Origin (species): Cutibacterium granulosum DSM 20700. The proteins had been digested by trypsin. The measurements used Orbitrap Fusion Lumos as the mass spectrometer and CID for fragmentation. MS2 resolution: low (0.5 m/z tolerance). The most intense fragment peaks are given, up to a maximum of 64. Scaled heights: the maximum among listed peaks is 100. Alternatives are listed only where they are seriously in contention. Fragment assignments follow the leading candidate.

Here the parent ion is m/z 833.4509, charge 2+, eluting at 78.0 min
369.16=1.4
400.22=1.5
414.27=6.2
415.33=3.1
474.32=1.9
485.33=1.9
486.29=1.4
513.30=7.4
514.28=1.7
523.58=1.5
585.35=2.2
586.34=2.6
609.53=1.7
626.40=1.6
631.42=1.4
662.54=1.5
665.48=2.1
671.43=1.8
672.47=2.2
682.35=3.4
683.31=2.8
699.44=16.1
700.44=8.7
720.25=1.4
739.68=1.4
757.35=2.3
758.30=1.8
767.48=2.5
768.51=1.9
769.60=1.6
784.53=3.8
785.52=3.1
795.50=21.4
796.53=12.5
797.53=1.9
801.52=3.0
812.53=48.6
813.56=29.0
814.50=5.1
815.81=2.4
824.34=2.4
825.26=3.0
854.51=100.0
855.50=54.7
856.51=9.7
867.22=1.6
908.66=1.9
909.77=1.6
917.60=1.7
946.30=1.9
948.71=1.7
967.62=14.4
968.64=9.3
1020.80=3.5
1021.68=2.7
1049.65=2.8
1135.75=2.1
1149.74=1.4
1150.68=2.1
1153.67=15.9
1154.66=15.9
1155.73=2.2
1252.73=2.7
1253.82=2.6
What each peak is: y4 474.32, y6 +PW 757.35, y7 +P 854.51, y8 +L 967.62, y9 +W 1153.67, y10 +V 1252.73, b3 +INW 414.27, b4 +V 513.30, b5 +W 699.44, b6 +L 812.53, y9-H2O 1135.75, b5-NH3 682.35, b6-NH3 795.50, a6 784.53, b4 M+1 514.28, b5 M+1 700.44, b6-NH3 M+1 796.53, b6 M+1 813.56, y7 M+1 855.50, y8 M+1 968.64, y10 M+1 1253.82
First choice: INWVWLPPWGLER
Estimated probability: 99%
Competing matches: -
Modifications: none | Intensity explained: 76% | Cleavages seen: 6 of 12 | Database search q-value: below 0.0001 | Measured neutral mass: 1664.887 Da | Residues the ladder does not order: I1-W3, P8-W9, G10-R13